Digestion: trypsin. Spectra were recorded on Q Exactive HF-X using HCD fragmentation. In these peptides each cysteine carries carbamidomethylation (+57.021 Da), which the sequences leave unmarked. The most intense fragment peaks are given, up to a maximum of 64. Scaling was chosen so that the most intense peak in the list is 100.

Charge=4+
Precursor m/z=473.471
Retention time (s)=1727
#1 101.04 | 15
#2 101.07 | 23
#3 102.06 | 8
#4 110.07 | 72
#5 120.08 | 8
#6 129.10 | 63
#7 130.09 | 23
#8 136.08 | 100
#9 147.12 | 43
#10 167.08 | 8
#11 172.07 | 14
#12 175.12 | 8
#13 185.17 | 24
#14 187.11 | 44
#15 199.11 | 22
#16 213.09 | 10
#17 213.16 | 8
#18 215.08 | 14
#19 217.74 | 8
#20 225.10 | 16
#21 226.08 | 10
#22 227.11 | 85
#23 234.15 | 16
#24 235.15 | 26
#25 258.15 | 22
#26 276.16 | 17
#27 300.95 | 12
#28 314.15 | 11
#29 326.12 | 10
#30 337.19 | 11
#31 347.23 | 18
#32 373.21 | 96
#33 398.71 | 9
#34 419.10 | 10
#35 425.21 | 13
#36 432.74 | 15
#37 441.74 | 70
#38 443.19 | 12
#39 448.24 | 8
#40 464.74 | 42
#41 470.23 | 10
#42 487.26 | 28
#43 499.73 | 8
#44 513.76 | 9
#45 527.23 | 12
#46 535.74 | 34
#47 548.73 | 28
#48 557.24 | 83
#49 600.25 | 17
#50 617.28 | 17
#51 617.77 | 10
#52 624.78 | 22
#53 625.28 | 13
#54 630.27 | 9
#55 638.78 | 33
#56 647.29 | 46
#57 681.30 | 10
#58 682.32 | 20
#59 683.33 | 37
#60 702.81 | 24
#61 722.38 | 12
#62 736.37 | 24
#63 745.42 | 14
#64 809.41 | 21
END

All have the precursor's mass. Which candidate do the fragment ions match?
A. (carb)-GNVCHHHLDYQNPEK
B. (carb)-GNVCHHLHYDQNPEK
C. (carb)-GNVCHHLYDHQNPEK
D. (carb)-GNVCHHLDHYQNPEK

Candidate A, (carb)-GNVCHHHLDYQNPEK. b and y ions matched: 13 for A, 11 for B, 10 for C and 11 for D.

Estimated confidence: very likely
Peak identities:
y1: 147.12
y2: 276.16
y3: 373.21
y3^2+: 187.11
y4: 487.26
b1: 101.04
b2: 215.08
b3: 314.15
b7^2+: 443.19
b8^2+: 499.73
b9^2+: 557.24
b10^2+: 638.78
b11^2+: 702.81
y1-H2O: 129.10
y1-NH3: 130.09
y2-H2O: 258.15
y4-NH3: 470.23
b9-NH3^2+: 548.73
b10-NH3^2+: 630.27
PE-CO internal: 199.11
PE internal: 227.11
Q immonium: 101.07
E immonium: 102.06
H immonium: 110.07
Y immonium: 136.08